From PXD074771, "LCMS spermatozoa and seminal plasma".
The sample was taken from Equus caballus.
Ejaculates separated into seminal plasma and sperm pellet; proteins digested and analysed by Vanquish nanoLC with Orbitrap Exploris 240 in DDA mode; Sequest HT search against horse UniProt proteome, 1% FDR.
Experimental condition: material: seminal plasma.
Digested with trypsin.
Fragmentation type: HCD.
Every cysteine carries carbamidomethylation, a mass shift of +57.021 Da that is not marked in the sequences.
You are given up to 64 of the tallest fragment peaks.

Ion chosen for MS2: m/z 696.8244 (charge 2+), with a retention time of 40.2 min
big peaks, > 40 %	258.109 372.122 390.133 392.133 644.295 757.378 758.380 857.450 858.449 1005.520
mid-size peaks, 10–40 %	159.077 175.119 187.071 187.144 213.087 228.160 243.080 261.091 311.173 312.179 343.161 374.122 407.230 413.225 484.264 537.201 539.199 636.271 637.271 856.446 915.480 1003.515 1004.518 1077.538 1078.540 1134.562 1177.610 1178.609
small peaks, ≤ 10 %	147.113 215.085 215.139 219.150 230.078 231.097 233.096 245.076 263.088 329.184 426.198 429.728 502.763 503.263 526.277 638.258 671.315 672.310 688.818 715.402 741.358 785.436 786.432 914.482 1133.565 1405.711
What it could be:
#1 [+27.9949]-MTEFVLCATHR (75%)
#2 MT[+27.9949]EFVLCATHR (10%)
#3 other (15%)
Positional isomers that this scan does not fully resolve.
Protein's organism: Equus caballus
Ions assigned, taking the likeliest candidate: 175.119 = y1, 233.096 = a2, 243.080 = b2-H2O, 261.091 = b2, 312.179 = y2, 372.122 = b3-H2O, 390.133 = b3, 413.225 = y3, 484.264 = y4, 537.201 = b4, 636.271 = b5, 644.295 = y5, 757.378 = y6, 856.446 = y7, 1003.515 = y8